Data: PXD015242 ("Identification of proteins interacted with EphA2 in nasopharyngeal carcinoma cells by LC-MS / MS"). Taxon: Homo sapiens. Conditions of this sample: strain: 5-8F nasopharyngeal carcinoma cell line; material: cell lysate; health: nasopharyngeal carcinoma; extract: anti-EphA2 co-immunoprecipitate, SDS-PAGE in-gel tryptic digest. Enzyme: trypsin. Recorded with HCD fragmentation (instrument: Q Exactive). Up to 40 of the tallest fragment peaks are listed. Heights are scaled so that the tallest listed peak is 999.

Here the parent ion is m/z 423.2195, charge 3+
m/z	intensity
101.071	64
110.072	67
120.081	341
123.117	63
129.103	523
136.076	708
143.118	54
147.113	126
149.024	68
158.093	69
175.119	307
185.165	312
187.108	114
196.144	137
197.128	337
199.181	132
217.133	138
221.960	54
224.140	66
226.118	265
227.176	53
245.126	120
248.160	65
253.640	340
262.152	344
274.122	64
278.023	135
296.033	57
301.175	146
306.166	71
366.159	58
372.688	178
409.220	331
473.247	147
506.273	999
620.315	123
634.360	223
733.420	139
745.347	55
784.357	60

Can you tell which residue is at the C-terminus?
Arginine, i.e. R.

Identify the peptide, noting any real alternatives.
QLNKYDPFSR - 99%

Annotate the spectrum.
y1 +R at 175.12, y2 +S at 262.15, y3 +F at 409.22, y4 +P at 506.27, y4++ at 253.64, y6 +YD at 784.36, y1-NH3 at 158.09, y2-NH3 at 245.13, b2-H2O at 224.14, b6-NH3 at 745.35, b6-H2O++ at 372.69, a1 at 101.07, imm. F at 120.08, imm. Y at 136.08

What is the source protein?
CCAAT/enhancer-binding protein zeta (CEBPZ, Q03701), residues 692 to 701.

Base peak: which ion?
m/z 506.273 represents y4, namely the last 4 residues (PFSR), charge 1+.

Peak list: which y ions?
y1, y2, y3, y4 and y6.